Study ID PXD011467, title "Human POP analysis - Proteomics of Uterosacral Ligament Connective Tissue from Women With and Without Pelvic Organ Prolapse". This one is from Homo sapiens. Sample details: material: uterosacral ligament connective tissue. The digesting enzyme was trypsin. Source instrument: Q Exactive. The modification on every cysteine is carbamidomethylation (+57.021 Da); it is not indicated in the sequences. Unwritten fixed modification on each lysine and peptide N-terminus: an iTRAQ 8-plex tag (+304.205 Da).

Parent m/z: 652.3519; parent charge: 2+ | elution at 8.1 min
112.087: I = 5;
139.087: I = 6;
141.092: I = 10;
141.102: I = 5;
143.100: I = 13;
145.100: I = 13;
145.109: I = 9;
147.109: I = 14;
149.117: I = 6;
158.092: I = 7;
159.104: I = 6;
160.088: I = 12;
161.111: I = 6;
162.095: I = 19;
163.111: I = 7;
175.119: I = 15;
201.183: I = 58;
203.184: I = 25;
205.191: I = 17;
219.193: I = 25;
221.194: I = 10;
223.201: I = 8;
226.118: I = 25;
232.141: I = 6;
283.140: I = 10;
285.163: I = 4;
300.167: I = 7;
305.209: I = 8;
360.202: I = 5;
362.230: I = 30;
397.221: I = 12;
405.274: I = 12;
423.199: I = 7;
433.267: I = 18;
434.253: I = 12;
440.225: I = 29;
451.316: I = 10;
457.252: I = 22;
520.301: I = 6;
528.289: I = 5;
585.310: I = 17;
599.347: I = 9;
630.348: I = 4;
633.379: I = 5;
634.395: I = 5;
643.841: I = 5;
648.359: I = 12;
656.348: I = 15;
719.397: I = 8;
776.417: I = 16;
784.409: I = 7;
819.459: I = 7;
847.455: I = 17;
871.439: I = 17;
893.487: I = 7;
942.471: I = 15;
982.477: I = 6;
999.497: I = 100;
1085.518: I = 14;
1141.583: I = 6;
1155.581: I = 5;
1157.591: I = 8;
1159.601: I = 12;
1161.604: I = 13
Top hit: GASQAGAPQGR
Estimated confidence: almost certain, 99%
Precursor mass error: -4.2 ppm | Matched intensity: 39%
Explained peaks: 175.119 -> y1; 232.141 -> y2; 360.202 -> y3; 457.252 -> y4; 528.289 -> y5; 585.310 -> y6; 656.348 -> y7; 784.409 -> y8; 871.439 -> y9; 942.471 -> y10; 362.230 -> b1; 433.267 -> b2; 520.301 -> b3; 648.359 -> b4; 719.397 -> b5; 776.417 -> b6; 847.455 -> b7; 158.092 -> y1-17; 440.225 -> y4-17; 630.348 -> b4-18; 405.274 -> a2; 819.459 -> a7; 643.841 -> parent-17(2+); 226.118 -> internal GAP; 283.140 -> internal PQG; 112.087 -> imm R-17